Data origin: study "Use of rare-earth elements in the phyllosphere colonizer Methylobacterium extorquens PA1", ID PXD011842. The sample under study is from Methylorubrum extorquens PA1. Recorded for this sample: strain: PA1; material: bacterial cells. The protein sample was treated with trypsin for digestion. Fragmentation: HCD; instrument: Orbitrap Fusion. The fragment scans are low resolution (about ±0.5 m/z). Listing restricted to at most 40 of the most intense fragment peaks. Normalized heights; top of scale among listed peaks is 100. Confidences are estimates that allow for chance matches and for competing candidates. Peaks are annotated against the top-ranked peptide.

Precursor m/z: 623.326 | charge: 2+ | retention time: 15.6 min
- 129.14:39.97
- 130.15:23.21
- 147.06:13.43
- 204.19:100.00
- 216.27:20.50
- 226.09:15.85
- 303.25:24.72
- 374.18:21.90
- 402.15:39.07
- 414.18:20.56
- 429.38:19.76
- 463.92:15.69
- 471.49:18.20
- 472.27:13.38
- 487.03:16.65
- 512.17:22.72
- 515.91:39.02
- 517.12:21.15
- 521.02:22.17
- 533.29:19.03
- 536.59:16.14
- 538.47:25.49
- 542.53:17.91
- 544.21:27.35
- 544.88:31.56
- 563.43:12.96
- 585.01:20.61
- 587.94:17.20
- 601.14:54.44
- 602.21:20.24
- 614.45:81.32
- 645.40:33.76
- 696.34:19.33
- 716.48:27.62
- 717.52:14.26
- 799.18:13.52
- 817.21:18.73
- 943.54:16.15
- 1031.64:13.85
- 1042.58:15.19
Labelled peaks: 147.06 (y1 +K) | 204.19 (y2 +G) | 303.25 (y3 +V) | 645.40 (y7) | 716.48 (y8 +A) | 515.91 (y11(2+) +ADK) | 216.27 (b2 +[+57.0215]-TG) | 402.15 (b4 +AD) | 943.54 (b10) | 1042.58 (b11 +V) | 129.14 (y1-18) | 471.49 (y10-18(2+)) | 374.18 (a4 or y4) | 614.45 (precursor-18(2+)) | 717.52 (y8+i)
Interpretation: [+57.0215]-TGADKAAAEAVGK (fairly confident)
Mods: carbamidomethylation on the N-terminus
Calculated monoisotopic mass: 1244.6361 Da
Matched intensity: 49%
From protein: Large ribosomal subunit protein uL18 (rplR, A9W4S4)
Protein positions: 67-79
Organism: Methylorubrum extorquens
Precursor neutral mass: 1244.637 Da
Residues the ladder does not order: T1-G2, A3-D4, A7-A10